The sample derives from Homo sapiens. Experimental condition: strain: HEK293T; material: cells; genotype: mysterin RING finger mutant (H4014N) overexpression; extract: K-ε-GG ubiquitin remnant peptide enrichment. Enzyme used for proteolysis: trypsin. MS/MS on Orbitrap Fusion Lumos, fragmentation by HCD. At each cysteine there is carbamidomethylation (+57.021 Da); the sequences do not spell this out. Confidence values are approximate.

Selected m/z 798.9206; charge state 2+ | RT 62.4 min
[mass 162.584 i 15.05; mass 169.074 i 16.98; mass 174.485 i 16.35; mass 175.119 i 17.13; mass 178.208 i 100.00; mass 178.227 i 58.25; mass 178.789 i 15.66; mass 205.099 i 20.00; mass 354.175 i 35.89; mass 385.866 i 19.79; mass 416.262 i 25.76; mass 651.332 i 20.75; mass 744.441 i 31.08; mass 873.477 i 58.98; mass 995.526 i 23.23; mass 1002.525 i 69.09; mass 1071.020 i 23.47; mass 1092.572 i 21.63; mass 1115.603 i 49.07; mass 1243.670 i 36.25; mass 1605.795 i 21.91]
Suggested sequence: (pyro)-QK(gg)QLEETNLQLR
Estimated probability: 99%
Modifications: cyclisation to pyroglutamate on the N-terminus and a diglycine remnant of ubiquitin on K2
Formula: C67H113N21O24
Monoisotopic mass: 1595.8267 Da
Error: -0.1 ppm
Matched intensity: 46%
Cleavages seen: 7 of 11
From protein: Progesterone-induced-blocking factor 1 (PIBF1, Q8WXW3)
Organism: Homo sapiens
Residues the ladder does not order: Q1-K2, T7-L9, Q10-L11
Fragment ions:
| m/z | ion |
|---|---|
| 175.119 | y1 |
| 416.262 | y3 |
| 744.441 | y6 |
| 873.477 | y7 |
| 1002.525 | y8 |
| 1115.603 | y9 |
| 1243.670 | y10 |
| 354.175 | b2 |